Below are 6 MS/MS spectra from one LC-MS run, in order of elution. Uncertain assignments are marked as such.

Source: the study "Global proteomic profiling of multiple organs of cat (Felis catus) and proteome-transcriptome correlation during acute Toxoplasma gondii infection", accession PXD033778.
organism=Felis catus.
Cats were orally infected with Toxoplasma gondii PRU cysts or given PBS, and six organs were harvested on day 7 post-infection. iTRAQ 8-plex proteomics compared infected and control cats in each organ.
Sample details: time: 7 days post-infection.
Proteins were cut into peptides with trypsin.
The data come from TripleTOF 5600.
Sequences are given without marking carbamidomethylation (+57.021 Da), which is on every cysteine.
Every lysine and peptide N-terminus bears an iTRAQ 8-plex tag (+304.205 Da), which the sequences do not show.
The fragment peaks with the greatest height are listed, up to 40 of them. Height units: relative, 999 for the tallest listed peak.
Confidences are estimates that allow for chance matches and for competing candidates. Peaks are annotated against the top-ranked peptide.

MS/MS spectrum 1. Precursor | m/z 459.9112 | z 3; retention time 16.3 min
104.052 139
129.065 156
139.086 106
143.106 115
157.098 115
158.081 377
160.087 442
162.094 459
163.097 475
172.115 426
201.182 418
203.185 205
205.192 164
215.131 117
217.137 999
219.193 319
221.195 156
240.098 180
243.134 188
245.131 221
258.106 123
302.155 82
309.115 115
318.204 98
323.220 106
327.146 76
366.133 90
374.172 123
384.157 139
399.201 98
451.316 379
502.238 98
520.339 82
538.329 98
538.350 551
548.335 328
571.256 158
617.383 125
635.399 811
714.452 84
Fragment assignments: no ion series assigned
Top hit: unassigned

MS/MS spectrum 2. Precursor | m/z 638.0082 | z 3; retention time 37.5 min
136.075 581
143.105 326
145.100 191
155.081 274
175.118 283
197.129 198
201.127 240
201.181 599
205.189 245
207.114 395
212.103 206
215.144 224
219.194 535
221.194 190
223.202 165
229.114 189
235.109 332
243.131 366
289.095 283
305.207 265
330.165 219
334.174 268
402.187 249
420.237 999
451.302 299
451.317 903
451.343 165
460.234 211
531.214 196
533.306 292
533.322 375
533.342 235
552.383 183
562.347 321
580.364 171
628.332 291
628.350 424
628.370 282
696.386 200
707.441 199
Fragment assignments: no ion series assigned
Top hit: unknown

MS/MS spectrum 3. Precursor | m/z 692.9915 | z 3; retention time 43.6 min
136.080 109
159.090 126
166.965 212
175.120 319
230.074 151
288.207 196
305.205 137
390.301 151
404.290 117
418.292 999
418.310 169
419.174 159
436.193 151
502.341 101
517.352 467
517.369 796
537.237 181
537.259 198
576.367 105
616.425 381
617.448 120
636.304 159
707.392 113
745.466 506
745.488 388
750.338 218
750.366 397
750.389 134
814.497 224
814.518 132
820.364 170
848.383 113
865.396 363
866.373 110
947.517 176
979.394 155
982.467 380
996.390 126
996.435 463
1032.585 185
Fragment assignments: no ion series assigned
Top hit: unidentified

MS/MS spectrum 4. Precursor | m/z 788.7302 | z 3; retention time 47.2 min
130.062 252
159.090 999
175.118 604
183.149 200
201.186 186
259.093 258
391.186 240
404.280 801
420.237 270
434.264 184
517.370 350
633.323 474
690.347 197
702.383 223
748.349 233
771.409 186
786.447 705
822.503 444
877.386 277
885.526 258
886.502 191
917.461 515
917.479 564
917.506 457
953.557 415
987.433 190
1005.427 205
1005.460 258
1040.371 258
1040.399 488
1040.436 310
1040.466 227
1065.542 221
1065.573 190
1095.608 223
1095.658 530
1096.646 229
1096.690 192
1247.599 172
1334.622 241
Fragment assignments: no ion series assigned
Top hit: not identified

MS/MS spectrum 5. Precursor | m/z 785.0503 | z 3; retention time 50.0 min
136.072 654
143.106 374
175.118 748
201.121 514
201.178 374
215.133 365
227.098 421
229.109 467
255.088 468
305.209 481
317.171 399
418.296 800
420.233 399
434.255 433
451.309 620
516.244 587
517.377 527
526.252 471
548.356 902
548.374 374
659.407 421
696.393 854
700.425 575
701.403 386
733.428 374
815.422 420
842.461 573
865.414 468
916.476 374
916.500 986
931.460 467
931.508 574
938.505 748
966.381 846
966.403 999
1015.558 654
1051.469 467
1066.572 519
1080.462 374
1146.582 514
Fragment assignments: no ion series assigned
Top hit: unidentified

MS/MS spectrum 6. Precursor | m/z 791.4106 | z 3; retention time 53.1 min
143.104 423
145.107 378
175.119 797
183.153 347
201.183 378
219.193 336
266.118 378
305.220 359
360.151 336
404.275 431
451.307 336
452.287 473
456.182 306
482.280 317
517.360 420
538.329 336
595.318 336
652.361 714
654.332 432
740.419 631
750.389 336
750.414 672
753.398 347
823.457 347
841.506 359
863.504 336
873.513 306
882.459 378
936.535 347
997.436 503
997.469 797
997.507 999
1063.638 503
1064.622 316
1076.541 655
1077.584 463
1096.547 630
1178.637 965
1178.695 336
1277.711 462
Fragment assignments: 175.119 -> y1 +R, 750.414 -> y6, 863.504 -> y7 +L, 452.287 -> b1 +F, 652.361 -> b3 +AE, 753.398 -> b4 +T, 882.459 -> b5 +E, 997.469 -> b6 +D, 1096.547 -> b7 +V, 360.151 -> y3-NH3
Top hit: FAETEDVVNSILFLLSDR
Assignment confidence: 90%
Protein match: Carbonyl reductase [NADPH] 2-like (A0ABI7Y459)
Residues: 279-296
Taxon: Felis catus
Order not shown by the fragments: A2-E3, V8-I11, F13-D17